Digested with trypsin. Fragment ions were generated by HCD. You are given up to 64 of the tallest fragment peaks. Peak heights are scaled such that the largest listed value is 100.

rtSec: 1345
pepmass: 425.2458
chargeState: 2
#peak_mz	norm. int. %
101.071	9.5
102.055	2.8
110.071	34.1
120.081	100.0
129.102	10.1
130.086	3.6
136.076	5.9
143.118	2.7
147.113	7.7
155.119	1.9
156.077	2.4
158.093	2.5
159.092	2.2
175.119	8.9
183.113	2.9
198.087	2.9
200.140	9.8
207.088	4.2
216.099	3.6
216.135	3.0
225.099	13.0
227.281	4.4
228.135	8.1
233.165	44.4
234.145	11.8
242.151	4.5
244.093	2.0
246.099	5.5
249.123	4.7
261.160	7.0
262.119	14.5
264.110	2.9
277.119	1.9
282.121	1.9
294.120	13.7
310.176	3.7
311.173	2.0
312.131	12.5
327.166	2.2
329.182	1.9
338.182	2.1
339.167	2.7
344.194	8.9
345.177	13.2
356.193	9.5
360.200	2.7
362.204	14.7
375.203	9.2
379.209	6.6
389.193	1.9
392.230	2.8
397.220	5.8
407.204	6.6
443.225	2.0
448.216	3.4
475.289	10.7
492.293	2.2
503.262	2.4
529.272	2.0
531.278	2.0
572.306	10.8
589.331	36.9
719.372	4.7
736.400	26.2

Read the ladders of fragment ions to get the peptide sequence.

The neutral mass of the precursor (m/z 425.2458, 2+) is 848.477 Da.

y series, reading in from the C-terminus, initial value water plus a proton (19.018):
y1 147.113: +128.095 = K
y2 234.145: +87.032 = S
y3 362.204: +128.059 = Q
y4 475.289: +113.085 = L/I
y5 589.331: +114.042 = N
y6 736.400: +147.069 = F
What is left from the last y ion to MH+: 113.08 = L/I

We read the b series from the N-terminus, starting from a proton (1.007):
b2 261.160: +260.153 = a gap, perhaps F + L/I
b3 375.203: +114.043 = N

The peptide comes out as LFNLQSK, calculated mass 848.476 Da. These steps cannot tell L from I.

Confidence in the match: 99%
Fragment assignments: 101.071 [immonium Q], 120.081 [immonium F], 129.102 [y_1-H2O], 130.086 [y_1-NH3], 147.113 [y_1], 198.087 [internal QS-H2O], 200.140 [internal NL-CO], 216.099 [internal QS], 216.135 [y_2-H2O], 228.135 [internal NL], 233.165 [a_2], 234.145 [y_2], 242.151 [internal LQ], 261.160 [b_2], 262.119 [internal FN], 311.173 [internal LQS-H2O], 329.182 [internal LQS], 344.194 [y_3-H2O], 345.177 [y_3-NH3], 356.193 [internal NLQ], 362.204 [y_3], 375.203 [b_3], 443.225 [internal NLQS], 475.289 [y_4], 503.262 [internal FNLQ], 572.306 [y_5-NH3], 589.331 [y_5], 719.372 [y_6-NH3], 736.400 [y_6]